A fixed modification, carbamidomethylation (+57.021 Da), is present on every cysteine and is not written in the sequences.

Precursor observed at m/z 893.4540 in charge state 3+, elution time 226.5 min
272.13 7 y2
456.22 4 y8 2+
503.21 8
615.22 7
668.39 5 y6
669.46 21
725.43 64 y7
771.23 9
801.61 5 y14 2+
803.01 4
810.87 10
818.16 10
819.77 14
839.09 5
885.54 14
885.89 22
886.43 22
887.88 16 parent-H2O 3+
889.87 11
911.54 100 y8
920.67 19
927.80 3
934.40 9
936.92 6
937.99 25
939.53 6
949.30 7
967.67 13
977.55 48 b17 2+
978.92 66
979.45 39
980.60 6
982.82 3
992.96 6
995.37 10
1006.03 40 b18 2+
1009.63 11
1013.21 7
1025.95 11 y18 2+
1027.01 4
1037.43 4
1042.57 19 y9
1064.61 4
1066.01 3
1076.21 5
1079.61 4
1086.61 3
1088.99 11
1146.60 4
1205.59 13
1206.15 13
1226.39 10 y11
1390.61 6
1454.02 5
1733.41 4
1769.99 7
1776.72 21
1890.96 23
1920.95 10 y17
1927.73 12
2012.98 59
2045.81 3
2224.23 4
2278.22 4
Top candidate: MVPMVAEYGVDFIALMWGPEGLPR (0.90)
Mods: none; Formula: C124H188N28O32S3; Explained intensity: 36%; Bond coverage: 9 of 23

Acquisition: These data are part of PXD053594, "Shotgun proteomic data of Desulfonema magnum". Sample species: Desulfonema magnum str. Montpellier. The study asks how the sulfate-reducing Desulfobacteraceae family achieves its broad substrate range, using proteogenomics of six representative species grown on many substrates. This dataset holds shotgun proteomes of Desulfonema magnum cells grown with different single organic substrates (aliphatic acids and aromatic compounds), one run per substrate here. Recorded for this sample: material: cells; medium: succinate; extract: whole-cell lysate, in-solution tryptic digest (shotgun). Digestion enzyme: trypsin. The spectra were recorded on Bruker Daltonics amaZon series. Fragment masses are of low resolution, good to about 0.5 m/z.